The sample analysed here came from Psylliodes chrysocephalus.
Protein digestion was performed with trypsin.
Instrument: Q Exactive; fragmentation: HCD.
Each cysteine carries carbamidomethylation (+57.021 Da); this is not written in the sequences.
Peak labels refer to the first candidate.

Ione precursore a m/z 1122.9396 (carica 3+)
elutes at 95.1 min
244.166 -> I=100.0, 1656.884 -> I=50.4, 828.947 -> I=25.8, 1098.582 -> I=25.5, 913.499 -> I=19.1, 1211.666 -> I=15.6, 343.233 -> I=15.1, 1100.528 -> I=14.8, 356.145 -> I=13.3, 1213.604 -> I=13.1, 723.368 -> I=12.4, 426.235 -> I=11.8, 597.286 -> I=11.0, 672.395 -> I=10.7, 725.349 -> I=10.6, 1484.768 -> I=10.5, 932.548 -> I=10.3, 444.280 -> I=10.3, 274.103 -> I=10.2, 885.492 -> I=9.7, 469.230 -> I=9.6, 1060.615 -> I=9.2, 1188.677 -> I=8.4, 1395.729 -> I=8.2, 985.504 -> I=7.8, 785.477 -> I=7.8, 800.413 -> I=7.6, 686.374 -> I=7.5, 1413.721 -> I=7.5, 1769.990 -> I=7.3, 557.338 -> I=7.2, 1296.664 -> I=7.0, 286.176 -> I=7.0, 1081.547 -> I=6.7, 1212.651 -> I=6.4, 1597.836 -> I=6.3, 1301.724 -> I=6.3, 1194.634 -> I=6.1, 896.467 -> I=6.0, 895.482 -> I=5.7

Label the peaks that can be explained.
ion	m/z
y2 +PK	244.166
y3 +V	343.233
y4 +T	444.280
y6 +DI	672.395
y7 +L	785.477
y8 +F	932.548
y9 +Q	1060.615
y10 +Q	1188.677
y14	1656.884
y14(2+)	828.947
y15 +L	1769.990
y15(2+)	885.492
b6	557.338
b7 +E	686.374
b8 +N	800.413
b9 +I	913.499
b11 +NA	1098.582
b12 +I	1211.666
b15 +SEG	1484.768
b16 +I	1597.836
b5-H2O	426.235
b9-H2O	895.482
b9-NH3	896.467
b11-NH3	1081.547
b12-NH3	1194.634
SEG internal	274.103
ALT internal	286.176
PEE internal	356.145
LPEE internal	469.230
PEELQ internal	597.286
PEELQQ internal	725.349

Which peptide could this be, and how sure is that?
SALTALENINAISEGILPEELQQFLDITVPK
Estimated confidence: 99%

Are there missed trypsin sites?
None were missed.

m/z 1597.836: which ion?
m/z 1597.836 is identified as b16, representing the first 16 residues (SALTALENINAISEGI), charge 1+.

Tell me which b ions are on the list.
b6, b7, b8, b9, b11, b12, b15 and b16.